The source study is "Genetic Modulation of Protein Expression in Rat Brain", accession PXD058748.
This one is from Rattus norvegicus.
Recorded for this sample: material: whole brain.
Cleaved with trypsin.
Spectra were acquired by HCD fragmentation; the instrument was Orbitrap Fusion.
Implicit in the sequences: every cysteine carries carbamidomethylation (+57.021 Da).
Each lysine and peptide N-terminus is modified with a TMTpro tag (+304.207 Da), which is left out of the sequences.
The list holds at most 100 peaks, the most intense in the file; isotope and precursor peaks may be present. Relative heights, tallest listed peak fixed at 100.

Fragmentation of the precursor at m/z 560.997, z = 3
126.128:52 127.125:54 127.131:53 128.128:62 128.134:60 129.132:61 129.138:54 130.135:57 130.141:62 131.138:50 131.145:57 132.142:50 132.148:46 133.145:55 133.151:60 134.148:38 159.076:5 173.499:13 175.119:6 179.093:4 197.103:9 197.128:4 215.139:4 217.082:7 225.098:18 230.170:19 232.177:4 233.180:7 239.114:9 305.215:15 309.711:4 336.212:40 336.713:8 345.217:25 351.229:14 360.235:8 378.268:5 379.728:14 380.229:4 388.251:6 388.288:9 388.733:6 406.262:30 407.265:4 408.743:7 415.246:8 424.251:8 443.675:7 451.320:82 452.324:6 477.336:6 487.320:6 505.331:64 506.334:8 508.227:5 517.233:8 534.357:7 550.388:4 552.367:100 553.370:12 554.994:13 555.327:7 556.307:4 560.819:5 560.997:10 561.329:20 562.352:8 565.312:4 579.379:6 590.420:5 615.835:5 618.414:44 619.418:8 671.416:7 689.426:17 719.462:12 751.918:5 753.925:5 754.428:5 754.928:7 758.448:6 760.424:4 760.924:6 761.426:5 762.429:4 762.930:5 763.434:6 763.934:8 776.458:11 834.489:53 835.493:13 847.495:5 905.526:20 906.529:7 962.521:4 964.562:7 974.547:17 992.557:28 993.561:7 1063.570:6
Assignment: TVLTDASHTK (confidence 99%)
Mods: only the fixed ones; Formula: C61[13C]14H127N15[15N]4O23; Calculated monoisotopic mass: 1679.9703 Da; Share of listed intensity explained: 89%; Bond coverage: 9 of 9; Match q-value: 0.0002; Protein's organism: Rattus norvegicus
Fragment ions:
  451.320 y1+
  552.367 y2+
  689.426 y3+
  345.217 y3++
  776.458 y4+
  388.733 y4++
  847.495 y5+
  424.251 y5++
  962.521 y6+
  1063.570 y7+
  406.262 b1+
  505.331 b2+
  618.414 b3+
  719.462 b4+
  834.489 b5+
  905.526 b6+
  992.557 b7+
  565.312 b8++
  615.835 b9++
  534.357 y2-H2O+
  671.416 y3-H2O+
  336.212 y3-H2O++
  758.448 y4-H2O+
  379.728 y4-H2O++
  415.246 y5-H2O++
  487.320 b2-H2O+
  974.547 b7-H2O+
  556.307 b8-H2O++
  378.268 a1+
  477.336 a2+
  590.420 a3+
  964.562 a7+
  554.994 parent-H2O+++
  560.997 parent+++
  159.076 internal-AS
  197.103 internal-SH-CO
  197.128 internal-LT-H2O
  215.139 internal-LT
  217.082 internal-TD
  225.098 internal-SH
  239.114 internal-HT
  305.215 intact tag
  126.128 reporter ion
  127.125 reporter ion
  127.131 reporter ion
  128.128 reporter ion
  128.134 reporter ion
  129.132 reporter ion
  129.138 reporter ion
  130.135 reporter ion
  130.141 reporter ion
  131.138 reporter ion
  131.145 reporter ion
  132.142 reporter ion
  132.148 reporter ion
  133.145 reporter ion
  133.151 reporter ion
  134.148 reporter ion
  336.713 y3-H2O++ iso1
  380.229 y4-H2O++ iso1
  407.265 b1+ iso1
  452.324 y1+ iso1
  506.334 b2+ iso1
  553.370 y2+ iso1
  555.327 parent-H2O+++ iso1
  561.329 parent+++ iso1
  619.418 b3+ iso1
  835.493 b5+ iso1
  906.529 b6+ iso1
  993.561 b7+ iso1